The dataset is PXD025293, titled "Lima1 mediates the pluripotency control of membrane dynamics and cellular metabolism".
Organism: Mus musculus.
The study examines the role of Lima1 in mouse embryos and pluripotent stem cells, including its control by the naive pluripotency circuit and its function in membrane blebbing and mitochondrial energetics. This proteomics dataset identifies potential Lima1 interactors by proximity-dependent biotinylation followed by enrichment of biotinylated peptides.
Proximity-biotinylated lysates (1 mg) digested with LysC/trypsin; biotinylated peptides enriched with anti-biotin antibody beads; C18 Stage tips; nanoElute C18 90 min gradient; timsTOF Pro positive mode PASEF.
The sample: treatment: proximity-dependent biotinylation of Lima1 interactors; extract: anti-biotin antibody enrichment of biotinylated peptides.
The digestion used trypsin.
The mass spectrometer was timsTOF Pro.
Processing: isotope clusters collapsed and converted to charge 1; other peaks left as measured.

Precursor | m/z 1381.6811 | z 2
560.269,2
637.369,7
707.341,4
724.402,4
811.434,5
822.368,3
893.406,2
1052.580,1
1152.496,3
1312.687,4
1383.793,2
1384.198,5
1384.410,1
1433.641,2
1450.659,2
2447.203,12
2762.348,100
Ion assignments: 637.369 y5; 724.402 y6 +S; 811.434 y7 +S; 1052.580 y9 +QI; 1312.687 y11 +PY; 2447.203 y21; 560.269 b5; 707.341 b6 +F; 822.368 b7 +D; 893.406 b8 +A; 1152.496 b10 +C[+57.0215]V; 1450.659 b13 +ANL; 1433.641 b13-NH3; 2762.348 p
Putative IDs:
1. SDLPFFDAC[+57.0215]VANLPYQISSPFVFK (prob. 90%)
Modified residues: carbamidomethylation on C9; Calculated mass: 2761.3462 Da; Share of listed intensity explained: 95%; Cleavages seen: 11 of 23; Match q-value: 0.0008; Protein's organism: Mus musculus; Observed mass: 2761.348 Da; Residues the ladder does not order: S1-L3, P4-F5, C9-V10, A11-L13, P14-Y15, Q16-I17, P20-K24